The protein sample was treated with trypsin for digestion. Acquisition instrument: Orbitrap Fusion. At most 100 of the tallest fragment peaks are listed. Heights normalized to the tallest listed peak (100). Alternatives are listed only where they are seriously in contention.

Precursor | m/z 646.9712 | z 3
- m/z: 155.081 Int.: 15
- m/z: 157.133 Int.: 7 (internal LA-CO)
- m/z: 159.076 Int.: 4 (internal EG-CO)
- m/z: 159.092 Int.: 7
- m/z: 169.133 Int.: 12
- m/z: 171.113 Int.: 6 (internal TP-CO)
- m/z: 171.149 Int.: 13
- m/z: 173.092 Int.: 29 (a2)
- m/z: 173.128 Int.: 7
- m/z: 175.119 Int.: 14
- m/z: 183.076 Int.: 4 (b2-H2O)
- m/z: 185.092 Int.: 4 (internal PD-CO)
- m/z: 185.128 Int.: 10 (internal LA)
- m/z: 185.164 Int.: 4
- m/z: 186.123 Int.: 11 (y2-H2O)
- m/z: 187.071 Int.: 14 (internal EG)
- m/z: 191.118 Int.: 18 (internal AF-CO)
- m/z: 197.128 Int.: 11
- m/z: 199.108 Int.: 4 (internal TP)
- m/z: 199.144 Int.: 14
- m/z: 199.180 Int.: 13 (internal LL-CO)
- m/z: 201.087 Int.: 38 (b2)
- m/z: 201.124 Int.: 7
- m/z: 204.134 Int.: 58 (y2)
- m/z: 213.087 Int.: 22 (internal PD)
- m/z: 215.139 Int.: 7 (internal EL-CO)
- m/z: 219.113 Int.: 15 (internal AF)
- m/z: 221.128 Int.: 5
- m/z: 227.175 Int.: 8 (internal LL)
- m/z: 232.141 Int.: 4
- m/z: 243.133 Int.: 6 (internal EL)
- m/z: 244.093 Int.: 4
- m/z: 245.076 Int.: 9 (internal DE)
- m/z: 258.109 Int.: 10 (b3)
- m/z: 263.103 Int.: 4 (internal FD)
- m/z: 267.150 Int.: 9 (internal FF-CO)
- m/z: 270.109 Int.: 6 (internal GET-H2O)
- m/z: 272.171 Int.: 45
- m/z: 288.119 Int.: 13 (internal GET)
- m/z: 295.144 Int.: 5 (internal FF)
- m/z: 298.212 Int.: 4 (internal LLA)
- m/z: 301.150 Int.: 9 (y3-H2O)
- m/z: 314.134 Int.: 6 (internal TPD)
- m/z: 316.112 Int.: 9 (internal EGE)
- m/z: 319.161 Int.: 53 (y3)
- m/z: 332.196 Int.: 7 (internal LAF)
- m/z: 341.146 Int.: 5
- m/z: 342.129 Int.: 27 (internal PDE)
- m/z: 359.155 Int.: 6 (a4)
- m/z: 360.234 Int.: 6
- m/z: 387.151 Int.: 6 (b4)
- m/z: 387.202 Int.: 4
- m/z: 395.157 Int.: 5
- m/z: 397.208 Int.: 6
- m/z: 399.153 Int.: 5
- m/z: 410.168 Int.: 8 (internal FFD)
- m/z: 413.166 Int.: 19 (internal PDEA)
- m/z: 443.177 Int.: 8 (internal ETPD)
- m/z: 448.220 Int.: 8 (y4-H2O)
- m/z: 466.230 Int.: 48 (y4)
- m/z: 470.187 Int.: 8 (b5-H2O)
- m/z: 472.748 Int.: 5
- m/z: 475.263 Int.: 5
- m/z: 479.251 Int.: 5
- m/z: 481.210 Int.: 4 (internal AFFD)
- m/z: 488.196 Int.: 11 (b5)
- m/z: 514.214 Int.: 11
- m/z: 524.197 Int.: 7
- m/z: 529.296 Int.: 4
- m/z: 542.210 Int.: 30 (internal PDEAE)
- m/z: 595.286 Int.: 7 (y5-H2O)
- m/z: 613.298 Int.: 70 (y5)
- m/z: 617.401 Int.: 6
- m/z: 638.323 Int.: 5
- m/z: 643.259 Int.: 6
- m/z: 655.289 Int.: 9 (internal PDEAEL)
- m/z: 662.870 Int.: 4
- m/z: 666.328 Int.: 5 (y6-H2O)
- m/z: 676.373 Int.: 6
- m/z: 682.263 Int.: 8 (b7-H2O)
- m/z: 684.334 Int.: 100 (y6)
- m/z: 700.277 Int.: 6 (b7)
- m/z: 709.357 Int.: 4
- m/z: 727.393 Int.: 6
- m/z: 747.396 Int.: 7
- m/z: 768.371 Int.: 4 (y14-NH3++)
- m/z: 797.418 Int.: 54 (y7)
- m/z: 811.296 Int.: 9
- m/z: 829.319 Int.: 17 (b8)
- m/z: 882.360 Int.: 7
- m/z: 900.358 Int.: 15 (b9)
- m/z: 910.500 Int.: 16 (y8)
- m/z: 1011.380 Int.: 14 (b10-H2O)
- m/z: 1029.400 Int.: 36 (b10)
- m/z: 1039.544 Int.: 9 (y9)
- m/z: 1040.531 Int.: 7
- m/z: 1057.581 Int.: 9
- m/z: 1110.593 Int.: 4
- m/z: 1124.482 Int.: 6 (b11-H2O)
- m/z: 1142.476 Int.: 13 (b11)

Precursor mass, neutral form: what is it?
Applying (m/z − 1.00728) × 3 yields 1937.892 Da.

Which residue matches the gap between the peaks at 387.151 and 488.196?
Observed difference: 101.045. Matching residue: threonine (T). Residue mass: 101.048.

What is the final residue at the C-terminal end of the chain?
K = lysine.

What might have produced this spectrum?
AEGETPDEAELLAFFDGK
ID confidence: 99%

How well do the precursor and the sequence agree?
Against the calculated m/z of 646.9704, the error is +1.2 ppm.

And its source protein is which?
3-methylmercaptopropionyl-CoA ligase (dmdB, Q5LRT0, Ruegeria pomeroyi), residues 483 to 500.

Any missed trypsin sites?
No, none.

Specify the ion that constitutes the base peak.
You are looking at y6 at m/z 684.334, which corresponds to the last 6 residues (AFFDGK), charge 1+.